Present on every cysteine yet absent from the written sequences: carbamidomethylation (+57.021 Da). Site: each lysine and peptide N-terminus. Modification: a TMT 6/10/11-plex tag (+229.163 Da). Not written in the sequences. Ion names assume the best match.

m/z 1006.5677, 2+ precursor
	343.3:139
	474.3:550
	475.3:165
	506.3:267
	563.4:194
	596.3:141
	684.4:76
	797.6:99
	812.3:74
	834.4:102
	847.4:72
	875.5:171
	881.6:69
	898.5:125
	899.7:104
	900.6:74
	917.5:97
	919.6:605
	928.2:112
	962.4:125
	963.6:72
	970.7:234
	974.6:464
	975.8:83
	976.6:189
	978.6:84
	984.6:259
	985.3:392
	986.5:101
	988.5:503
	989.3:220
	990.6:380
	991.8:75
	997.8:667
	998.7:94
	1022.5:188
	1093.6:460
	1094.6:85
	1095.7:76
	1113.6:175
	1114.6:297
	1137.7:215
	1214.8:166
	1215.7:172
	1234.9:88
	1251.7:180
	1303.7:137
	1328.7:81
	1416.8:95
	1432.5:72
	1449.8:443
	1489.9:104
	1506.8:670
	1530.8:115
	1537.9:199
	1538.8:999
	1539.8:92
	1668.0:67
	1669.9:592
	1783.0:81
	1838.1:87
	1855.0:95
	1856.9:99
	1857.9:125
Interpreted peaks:
| m/z | ion |
|---|---|
| 596.3 | y5 |
| 919.6 | y8 |
| 990.6 | y9 |
| 1137.7 | y10 |
| 1251.7 | y11 |
| 1449.8 | y13 |
| 1506.8 | y14 |
| 1669.9 | y15 |
| 343.3 | b1 |
| 506.3 | b2 |
| 563.4 | b3 |
| 875.5 | b6 |
| 1022.5 | b7 |
| 1093.6 | b8 |
| 1303.7 | b10 |
| 1416.8 | b11 |
| 1530.8 | b12 |
| 1668.0 | b13 |
| 834.4 | b13++ |
| 1838.1 | b15 |
| 1489.9 | y14-NH3 |
| 847.4 | a6 |
| 997.8 | precursor-H2O++ |
| 991.8 | y9 13C |
| 1094.6 | b8 13C |
Putative IDs: {"LYGPTNFAPIINHVAR": "99%"}
Molecular formula: C91[13C]4H147N24[15N]O23; Precursor mass error: +0.1 ppm; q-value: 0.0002; Precursor neutral mass: 2011.121 Da; Stretches of unproven order: P4-T5, P9-I10, V14-A15

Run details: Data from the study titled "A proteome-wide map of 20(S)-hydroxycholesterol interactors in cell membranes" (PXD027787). Sample: Mus musculus. Recorded for this sample: strain: NIH3T3; material: cell lysate; extract: biotinylated 20(S)-hydroxycholesterol probe pulldown; method: TMT6plex labelling, real-time search. Digestion of the proteins employed trypsin. Fragmentation = CID. Expect fragment mass errors of up to 0.5 m/z.